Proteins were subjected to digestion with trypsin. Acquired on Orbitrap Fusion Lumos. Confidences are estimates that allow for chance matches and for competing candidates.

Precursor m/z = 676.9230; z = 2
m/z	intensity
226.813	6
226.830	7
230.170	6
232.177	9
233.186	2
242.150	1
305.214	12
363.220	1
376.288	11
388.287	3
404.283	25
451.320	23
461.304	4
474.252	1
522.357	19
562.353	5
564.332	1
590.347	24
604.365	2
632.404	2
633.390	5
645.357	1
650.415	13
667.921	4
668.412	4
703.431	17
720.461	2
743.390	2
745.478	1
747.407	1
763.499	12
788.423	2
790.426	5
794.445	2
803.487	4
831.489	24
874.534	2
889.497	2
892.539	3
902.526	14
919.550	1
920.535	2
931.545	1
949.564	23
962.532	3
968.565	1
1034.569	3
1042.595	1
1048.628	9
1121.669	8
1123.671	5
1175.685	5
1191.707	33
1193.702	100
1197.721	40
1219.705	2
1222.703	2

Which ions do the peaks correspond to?
y(1) = 451.32 | y(2) = 522.36 | y(3) = 650.42 | y(4) = 763.50 | y(5) = 892.54 | y(6) = 949.56 | b(1) = 404.28 | b(2) = 461.30 | b(3) = 590.35 | b(4) = 703.43 | b(5) = 831.49 | b(6) = 902.53 | y(3)-18 = 632.40 | y(3)-17 = 633.39 | y(5)-18 = 874.53 | y(6)-18 = 931.55 | a(1) = 376.29 | a(3) = 562.35 | precursor-18^2 = 667.92 | precursor-17^2 = 668.41 | int. LQ = 242.15 | tag ion = 305.21

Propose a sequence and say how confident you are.
1. (+304.21)-VGELQAK(+304.21) (99%)

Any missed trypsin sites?
Zero.

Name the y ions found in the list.
y1, y2, y3, y4, y5 and y6.

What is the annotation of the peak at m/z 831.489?
What appears at m/z 831.489 is b(5), namely the first 5 residues (VGELQ), charge 1+.